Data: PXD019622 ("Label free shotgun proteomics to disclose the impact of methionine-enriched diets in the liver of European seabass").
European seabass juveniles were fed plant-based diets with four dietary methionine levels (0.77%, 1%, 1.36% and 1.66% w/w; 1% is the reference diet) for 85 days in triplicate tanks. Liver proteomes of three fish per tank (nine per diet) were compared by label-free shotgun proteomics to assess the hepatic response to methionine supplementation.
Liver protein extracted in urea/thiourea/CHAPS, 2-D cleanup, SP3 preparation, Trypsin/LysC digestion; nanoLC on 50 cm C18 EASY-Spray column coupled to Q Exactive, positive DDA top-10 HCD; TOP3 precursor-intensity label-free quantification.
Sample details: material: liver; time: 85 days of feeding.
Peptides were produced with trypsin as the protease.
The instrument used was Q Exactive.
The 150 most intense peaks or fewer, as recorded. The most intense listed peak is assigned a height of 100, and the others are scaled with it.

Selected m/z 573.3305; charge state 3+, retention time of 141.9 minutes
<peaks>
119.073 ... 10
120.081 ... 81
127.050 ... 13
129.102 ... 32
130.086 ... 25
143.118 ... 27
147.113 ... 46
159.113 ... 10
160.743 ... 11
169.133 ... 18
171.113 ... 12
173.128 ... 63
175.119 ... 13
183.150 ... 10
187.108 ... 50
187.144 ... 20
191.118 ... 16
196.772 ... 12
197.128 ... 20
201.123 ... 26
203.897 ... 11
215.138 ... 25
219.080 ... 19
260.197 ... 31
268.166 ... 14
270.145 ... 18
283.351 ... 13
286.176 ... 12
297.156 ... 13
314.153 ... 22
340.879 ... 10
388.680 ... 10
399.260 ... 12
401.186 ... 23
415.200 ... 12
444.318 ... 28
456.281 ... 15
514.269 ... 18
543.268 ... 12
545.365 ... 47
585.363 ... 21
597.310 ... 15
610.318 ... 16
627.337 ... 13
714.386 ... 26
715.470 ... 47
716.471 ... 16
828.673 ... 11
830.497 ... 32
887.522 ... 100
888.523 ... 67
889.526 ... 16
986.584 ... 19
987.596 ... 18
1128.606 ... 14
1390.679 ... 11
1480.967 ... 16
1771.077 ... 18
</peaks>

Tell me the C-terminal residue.
Lysine, symbol K.

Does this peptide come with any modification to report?
No, there is none to report.

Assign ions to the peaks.
129.102,y1-H2O
130.086,y1-NH3
147.113,y1
159.113,a2
187.108,b2
260.197,y2
268.166,int(TLA-H2O)
286.176,int(TLA)
399.260,int(LTLA)
444.318,y4
545.365,y5
714.386,b7-H2O
715.470,y7
716.471,y7 13C
830.497,y8
887.522,y9
888.523,y9 13C
889.526,y9 13C2
986.584,y10
987.596,y10 13C

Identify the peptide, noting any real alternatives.
VSLSMLTVGDGLTLAIK (prob. 99%)

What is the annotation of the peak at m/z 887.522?
m/z 887.522 is identified as y9, representing the last 9 residues (GDGLTLAIK), charge 1+.

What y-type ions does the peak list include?
y1, y2, y4, y5, y7, y8, y9 and y10.